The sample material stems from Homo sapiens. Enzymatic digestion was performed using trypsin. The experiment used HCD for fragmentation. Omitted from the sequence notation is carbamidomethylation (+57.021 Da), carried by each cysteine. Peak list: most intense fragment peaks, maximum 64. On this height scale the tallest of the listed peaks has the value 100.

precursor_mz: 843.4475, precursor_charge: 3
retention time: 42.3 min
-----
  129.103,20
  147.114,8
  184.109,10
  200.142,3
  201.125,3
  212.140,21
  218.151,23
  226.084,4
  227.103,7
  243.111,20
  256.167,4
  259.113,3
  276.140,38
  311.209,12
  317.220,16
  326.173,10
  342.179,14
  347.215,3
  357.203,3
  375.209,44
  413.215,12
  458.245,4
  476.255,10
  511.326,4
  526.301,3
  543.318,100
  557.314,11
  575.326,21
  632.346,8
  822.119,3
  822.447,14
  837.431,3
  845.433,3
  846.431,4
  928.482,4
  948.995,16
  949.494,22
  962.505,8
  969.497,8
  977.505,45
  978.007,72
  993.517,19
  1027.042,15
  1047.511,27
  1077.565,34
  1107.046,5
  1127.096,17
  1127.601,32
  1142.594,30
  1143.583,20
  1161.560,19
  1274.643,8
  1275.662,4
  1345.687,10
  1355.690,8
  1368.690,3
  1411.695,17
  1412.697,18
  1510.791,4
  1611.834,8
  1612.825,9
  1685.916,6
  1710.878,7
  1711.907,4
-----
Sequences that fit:
  M[Oxidation]KVTVGPDPSLVYRPDVDPEVAK: 90%
Modified residues: oxidation on M1
Elemental formula: C112H182N28O36S
Calculated monoisotopic mass: 2527.2992 Da
Intensity explained: 68%
Species: Homo sapiens
Precursor neutral mass: 2527.321 Da
Matched peaks:
129.10 y1-H2O
147.11 y1
200.14 y2-H2O
201.13 y2-NH3
212.14 b2-CH4SO
218.15 y2
227.10 int. PE
259.11 b2-NH3
276.14 b2
311.21 b3-CH4SO
317.22 y3
326.17 int. PEV
347.22 a3
375.21 b3
458.25 b4-H2O
476.26 b4
511.33 b5-CH4SO
543.32 y5
557.31 b5-H2O
575.33 b5
632.35 b6
822.12 p-CH4SO^3
949.00 y17^2
949.49 y17^2+i
969.50 y9
977.51 y18^2
978.01 y18^2+i
993.52 b18^2
1027.04 y19^2
1077.57 y20^2
1127.10 y21^2
1127.60 y21^2+i